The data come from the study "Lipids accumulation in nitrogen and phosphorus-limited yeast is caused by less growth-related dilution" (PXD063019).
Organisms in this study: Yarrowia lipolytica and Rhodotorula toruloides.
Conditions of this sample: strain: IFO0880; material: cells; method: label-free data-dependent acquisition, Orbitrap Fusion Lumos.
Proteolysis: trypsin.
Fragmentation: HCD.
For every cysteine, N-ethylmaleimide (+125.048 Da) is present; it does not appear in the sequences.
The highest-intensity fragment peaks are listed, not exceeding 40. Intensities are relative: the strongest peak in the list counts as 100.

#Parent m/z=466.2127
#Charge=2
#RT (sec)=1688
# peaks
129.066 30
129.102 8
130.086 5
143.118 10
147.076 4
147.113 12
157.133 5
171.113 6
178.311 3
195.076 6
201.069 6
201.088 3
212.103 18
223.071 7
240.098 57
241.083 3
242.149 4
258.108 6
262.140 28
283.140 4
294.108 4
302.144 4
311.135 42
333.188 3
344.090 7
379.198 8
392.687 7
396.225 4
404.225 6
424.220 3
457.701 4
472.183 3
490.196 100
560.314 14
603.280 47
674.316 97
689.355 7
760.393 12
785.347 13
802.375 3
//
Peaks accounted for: 129.102 (y1-H2O), 130.086 (y1-NH3), 147.113 (y1), 240.098 (b2-H2O), 241.083 (b2-NH3), 258.108 (b2), 262.140 (y2), 302.144 (y4^2), 311.135 (b3-H2O), 344.090 (int CD), 392.687 (y6-H2O^2), 424.220 (b4-H2O), 457.701 (p-NH3^2), 472.183 (y3-H2O), 490.196 (y3), 603.280 (y4), 674.316 (y5), 785.347 (y6-NH3), 802.375 (y6)
Possible sequences:
#1 EQALCDK | very strong, 99%
Mods: only the fixed ones
Elemental formula: C38H62N10O15S
Calculated monoisotopic mass: 930.4117 Da
Precursor mass error: -0.9 ppm
Intensity explained: 73%
Bond coverage: 6 of 6
Neutral mass: 930.411 Da
Residues the ladder does not order: none